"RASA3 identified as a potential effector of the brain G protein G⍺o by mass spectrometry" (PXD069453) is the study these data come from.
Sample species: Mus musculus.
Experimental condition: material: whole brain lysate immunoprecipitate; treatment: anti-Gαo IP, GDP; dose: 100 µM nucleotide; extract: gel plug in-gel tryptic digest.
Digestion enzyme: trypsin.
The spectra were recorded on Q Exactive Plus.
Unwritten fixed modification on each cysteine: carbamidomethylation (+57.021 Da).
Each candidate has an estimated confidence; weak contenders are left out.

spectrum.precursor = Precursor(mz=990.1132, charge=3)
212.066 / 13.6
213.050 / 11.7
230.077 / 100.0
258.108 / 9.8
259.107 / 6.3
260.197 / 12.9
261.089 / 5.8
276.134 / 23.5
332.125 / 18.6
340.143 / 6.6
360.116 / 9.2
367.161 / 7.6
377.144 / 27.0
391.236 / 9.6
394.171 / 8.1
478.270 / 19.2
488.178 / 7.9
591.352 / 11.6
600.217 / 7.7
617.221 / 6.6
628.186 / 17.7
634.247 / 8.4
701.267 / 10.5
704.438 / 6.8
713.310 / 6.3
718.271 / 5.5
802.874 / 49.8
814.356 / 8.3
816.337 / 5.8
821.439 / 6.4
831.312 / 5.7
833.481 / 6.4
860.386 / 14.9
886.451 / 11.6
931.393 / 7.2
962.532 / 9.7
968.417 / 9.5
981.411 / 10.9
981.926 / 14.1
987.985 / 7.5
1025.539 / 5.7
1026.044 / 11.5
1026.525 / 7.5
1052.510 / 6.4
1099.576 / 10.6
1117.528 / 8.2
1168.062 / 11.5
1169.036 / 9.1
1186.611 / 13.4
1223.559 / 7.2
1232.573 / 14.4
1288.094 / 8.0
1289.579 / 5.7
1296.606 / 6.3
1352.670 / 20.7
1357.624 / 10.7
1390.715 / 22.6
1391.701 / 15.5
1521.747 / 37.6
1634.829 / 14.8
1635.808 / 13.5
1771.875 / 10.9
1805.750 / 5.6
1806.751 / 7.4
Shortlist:
* DNFQETMEAMHIMGFSHEEILSMLK, probability 0.99
Mods: none | Molecular formula: C128H198N32O41S4 | Calculated monoisotopic mass: 2967.3275 Da | Error: -3.3 ppm | Cleavages seen: 18 of 24 | Species: Mus musculus | Order not shown by the fragments: D1-N2, M7-M10, G14-F15, L24-K25
Identified fragments:
y2+	260.197
y3+	391.236
y4+	478.270
y5+	591.352
y6+	704.438
y7+	833.481
y8+	962.532
y9+	1099.576
y10+	1186.611
y12+	1390.715
y13+	1521.747
y14+	1634.829
y15+	1771.875
y15++	886.451
y19++	1117.528
y20++	1168.062
y21++	1232.573
y22++	1296.606
b2+	230.077
b3+	377.144
b5+	634.247
y21-H2O++	1223.559
y22-NH3++	1288.094
b2-H2O+	212.066
b2-NH3+	213.050
b3-NH3+	360.116
b4-NH3+	488.178
b5-NH3+	617.221
b6-NH3+	718.271
QE internal	258.108
ME internal	261.089
FQ internal	276.134
MEA internal	332.125
AMH internal	340.143